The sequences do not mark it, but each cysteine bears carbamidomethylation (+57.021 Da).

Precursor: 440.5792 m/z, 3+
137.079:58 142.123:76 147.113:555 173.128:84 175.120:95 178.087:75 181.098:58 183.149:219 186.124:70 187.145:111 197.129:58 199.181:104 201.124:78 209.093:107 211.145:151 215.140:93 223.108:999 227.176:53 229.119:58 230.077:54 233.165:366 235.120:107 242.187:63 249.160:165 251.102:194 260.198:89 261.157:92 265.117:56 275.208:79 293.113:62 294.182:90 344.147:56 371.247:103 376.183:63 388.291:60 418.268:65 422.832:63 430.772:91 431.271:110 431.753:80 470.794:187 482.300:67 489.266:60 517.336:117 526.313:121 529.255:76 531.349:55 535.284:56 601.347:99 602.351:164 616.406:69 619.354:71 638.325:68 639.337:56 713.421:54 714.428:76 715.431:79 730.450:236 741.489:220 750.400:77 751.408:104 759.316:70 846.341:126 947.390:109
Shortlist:
- SYEPINVELKK - 99%
Molecular formula: C60H98N14O19
Monoisotopic mass: 1318.7133 Da
Cleavages seen: 8 of 10
Order taken from the database: S1-Y2, P4-I5
Peak annotations: y1 at 147.11; y2 at 275.21; y3 at 388.29; y4 at 517.34; y5 at 616.41; y6 at 730.45; y8^2 at 470.79; b2 at 251.10; y6-17 at 713.42; y9-18^2 at 526.31; a2 at 223.11
Further peaks fit a co-eluting peptide: HPIISALK (2+, m/z 439.78): b2 at 235.12; y2 at 260.20; y4 at 418.27; y5 at 531.35; b6 at 619.35; y7 at 741.49

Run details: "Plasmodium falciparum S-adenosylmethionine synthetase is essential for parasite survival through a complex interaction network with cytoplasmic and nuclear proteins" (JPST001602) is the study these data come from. Conditions of this sample: organism: Plasmodium falciparum; strain: NF54; extract: streptavidin pull-down of biotinylated proteins; method: nanoLC-MS/MS Orbitrap Exploris 480 DDA positive mode. The protease used was trypsin. Tandem mass spectra were obtained by HCD.